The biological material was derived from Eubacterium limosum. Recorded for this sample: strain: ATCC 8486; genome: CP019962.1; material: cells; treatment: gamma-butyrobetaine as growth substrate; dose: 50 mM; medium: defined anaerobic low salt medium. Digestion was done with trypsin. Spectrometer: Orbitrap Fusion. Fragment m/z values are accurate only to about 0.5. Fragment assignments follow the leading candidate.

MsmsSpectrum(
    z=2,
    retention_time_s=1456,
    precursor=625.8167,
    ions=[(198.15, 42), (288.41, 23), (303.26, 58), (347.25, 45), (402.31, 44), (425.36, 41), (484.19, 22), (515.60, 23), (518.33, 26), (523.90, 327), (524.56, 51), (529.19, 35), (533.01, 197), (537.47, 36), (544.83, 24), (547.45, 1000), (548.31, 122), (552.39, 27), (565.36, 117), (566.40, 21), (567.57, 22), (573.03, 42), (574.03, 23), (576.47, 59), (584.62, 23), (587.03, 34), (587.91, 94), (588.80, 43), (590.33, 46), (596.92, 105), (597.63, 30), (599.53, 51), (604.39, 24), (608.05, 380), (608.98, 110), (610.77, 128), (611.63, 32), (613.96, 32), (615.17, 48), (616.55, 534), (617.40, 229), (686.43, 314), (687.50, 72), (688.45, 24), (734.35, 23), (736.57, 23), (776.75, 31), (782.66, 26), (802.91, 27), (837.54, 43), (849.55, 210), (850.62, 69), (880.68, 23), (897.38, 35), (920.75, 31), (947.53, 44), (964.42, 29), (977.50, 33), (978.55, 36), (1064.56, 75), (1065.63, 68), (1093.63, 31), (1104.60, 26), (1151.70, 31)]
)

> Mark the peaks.
616.55 (precursor-H2O++) | 523.90 (y10-H2O++) | 686.43 (y6+) | 849.55 (y7+) | 533.01 (y10++) | 565.36 (b6+) | 1064.56 (y10+) | 687.50 (y6+ M+1) | 850.62 (y7+ M+1) | 303.26 (a4+) | 347.25 (y3+) | 947.53 (a10+) | 402.31 (b5+) | 425.36 (y7++) | 977.50 (y9+) | 1151.70 (y11+) | 1104.60 (b11+) | 566.40 (b6+ M+1)

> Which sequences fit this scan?
VSSGAYPELAEK
Confidence: confident
Also possible: none

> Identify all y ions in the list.
y3, y6, y7, y9, y10 and y11.

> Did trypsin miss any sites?
No, none.

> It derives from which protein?
Alanine--tRNA ligase (alaS, A0AAC9QT51), residues 333 to 344.

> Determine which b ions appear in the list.
b5, b6 and b11.